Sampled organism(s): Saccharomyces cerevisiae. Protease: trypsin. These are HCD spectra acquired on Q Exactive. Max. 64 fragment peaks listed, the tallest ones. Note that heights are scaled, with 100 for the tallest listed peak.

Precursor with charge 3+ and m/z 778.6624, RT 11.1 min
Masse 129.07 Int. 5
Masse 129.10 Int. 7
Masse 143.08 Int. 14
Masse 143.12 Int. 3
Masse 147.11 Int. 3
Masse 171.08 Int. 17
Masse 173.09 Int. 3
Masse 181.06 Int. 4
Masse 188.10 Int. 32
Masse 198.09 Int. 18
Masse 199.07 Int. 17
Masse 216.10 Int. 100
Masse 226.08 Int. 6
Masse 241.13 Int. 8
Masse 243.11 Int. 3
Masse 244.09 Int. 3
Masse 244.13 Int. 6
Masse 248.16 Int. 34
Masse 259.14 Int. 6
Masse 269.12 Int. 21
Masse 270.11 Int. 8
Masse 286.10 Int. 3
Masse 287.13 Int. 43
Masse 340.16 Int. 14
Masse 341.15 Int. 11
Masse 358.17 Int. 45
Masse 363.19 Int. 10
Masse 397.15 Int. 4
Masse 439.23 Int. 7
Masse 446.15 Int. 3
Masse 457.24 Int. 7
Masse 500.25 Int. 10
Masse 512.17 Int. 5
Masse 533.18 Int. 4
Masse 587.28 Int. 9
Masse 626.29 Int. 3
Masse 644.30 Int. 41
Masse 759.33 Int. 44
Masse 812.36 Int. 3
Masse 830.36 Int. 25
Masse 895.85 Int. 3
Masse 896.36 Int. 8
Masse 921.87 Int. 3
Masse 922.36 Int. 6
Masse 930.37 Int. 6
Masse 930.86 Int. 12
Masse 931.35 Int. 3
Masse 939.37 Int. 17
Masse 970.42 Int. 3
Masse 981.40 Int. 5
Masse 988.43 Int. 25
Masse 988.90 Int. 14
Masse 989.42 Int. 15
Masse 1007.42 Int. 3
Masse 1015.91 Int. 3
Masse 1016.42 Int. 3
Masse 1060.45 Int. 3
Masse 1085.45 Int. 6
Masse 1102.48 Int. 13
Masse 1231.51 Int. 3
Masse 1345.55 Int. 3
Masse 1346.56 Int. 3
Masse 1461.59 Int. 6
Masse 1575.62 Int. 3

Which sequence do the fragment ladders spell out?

The precursor at m/z 778.6624 with charge 3+ has a neutral mass of 2332.965 Da.

y-ion series, C-terminus onward, starting at 19.018 (water plus a proton):
y1 147.11: +128.09 = K
y2 248.16: +101.05 = T
y3 363.19: +115.03 = D
y4 500.25: +137.06 = H
y5 587.28: +87.03 = S
y6 644.30: +57.02 = G
y7 759.33: +115.03 = maybe D
y8 830.36: +71.03 = A
y10 988.43: +158.07 = a gap (could be A + S, or G + T, in either order)
y11 1102.48: +114.05 = N
y12 1231.51: +129.03 = E
y13 1345.55: +114.04 = N
Step from the last y ion to MH+: 988.42 = a gap of unknown composition

The b series goes from the N-terminus, and its starting value is a proton (1.007):
b2 216.10: +215.09 = a gap (could be N + T, or Q + S, in either order)
b3 287.13: +71.03 = A
b4 358.17: +71.04 = A
b5 457.24: +99.07 = V
b? 989.42: +532.18 = a gap of unknown composition

What the steps support is [215.09]AAV[532.18]NEN[158.07]A[115.03]GSHDTK; they leave the rest open.

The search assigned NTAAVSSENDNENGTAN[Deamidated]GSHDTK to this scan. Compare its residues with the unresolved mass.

NT accounts for the 215.09 gap (calc. 215.091).
SSEND accounts for the 532.18 gap (calc. 532.177).
GT accounts for the 158.07 gap (calc. 158.069).
N[Deamidated] accounts for the 115.03 gap (calc. 115.027).
Peptide mass: 2332.964 Da (calculated).

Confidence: firm
Matched peaks:
m/z 147.11: y1+
m/z 248.16: y2+
m/z 363.19: y3+
m/z 500.25: y4+
m/z 587.28: y5+
m/z 644.30: y6+
m/z 759.33: y7+
m/z 830.36: y8+
m/z 988.43: y10+
m/z 1102.48: y11+
m/z 1231.51: y12+
m/z 1345.55: y13+
m/z 895.85: y17++
m/z 939.37: y18++
m/z 988.90: y19++
m/z 216.10: b2+
m/z 287.13: b3+
m/z 358.17: b4+
m/z 457.24: b5+
m/z 989.42: b10+
m/z 129.10: y1-H2O+
m/z 173.09: y3-H2O++
m/z 626.29: y6-H2O+
m/z 812.36: y8-H2O+
m/z 970.42: y10-H2O+
m/z 930.37: y18-H2O++
m/z 930.86: y18-NH3++
m/z 1015.91: y20-NH3++
m/z 198.09: b2-H2O+
m/z 199.07: b2-NH3+
m/z 269.12: b3-H2O+
m/z 270.11: b3-NH3+
m/z 340.16: b4-H2O+
m/z 341.15: b4-NH3+
m/z 439.23: b5-H2O+
m/z 1085.45: b11-H2O+
m/z 188.10: a2+
m/z 259.14: a3+
m/z 143.08: int. AA
m/z 226.08: int. EN-H2O
m/z 244.09: int. EN
m/z 244.13: int. TAA
m/z 397.15: int. N[Deamidated]GSH
m/z 446.15: int. SEND
m/z 1346.56: y13+ isotope